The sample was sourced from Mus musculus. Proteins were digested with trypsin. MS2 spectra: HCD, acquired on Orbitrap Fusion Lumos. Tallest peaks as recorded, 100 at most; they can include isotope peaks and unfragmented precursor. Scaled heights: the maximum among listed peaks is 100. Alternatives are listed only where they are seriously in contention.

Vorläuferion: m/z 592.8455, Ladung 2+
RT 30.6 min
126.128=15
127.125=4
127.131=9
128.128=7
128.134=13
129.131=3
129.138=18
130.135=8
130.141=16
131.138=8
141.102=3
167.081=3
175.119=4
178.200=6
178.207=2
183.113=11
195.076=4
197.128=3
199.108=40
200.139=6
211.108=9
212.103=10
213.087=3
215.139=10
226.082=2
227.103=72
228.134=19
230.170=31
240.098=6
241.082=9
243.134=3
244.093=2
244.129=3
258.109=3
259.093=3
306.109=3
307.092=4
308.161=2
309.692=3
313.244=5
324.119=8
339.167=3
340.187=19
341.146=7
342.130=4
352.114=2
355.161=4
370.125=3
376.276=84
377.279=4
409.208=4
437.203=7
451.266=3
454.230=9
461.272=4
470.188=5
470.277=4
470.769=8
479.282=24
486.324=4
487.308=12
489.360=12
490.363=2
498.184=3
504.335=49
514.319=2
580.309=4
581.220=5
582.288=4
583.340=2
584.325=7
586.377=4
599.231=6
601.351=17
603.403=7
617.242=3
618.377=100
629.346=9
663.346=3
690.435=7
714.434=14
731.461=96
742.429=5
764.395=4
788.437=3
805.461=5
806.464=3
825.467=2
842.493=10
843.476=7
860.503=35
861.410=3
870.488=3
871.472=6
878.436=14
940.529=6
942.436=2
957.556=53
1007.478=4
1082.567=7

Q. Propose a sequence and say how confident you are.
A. {"INPELNQK(tmt)": 0.99}

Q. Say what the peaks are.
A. reporter at 126.128; reporter at 127.125; reporter at 127.131; reporter at 128.128; reporter at 128.134; reporter at 129.131; reporter at 129.138; reporter at 130.135; reporter at 130.141; reporter at 131.138; int(PE-CO) at 199.108; a2+ at 200.139; b2-NH3+ at 211.108; int(NP) at 212.103; int(EL-CO) at 215.139; int(PE) at 227.103; b2+ at 228.134; whole tag at 230.170; int(EL) at 243.134; b3-NH3+ at 308.161; int(PEL) at 340.187; int(NPE) at 341.146; y1+ at 376.276; y1+ iso1 at 377.279; b4-NH3+ at 437.203; b4+ at 454.230; y6-H2O++ at 470.277; y6-NH3++ at 470.769; y6++ at 479.282; y2-H2O+ at 486.324; y2-NH3+ at 487.308; y2+ at 504.335; int(PELNQ) at 582.288; y3-NH3+ at 601.351; y3+ at 618.377; b6-H2O+ at 663.346; y4-NH3+ at 714.434; y4+ at 731.461; y5-H2O+ at 842.493; y5-NH3+ at 843.476; y5+ at 860.503; y6-NH3+ at 940.529; y6+ at 957.556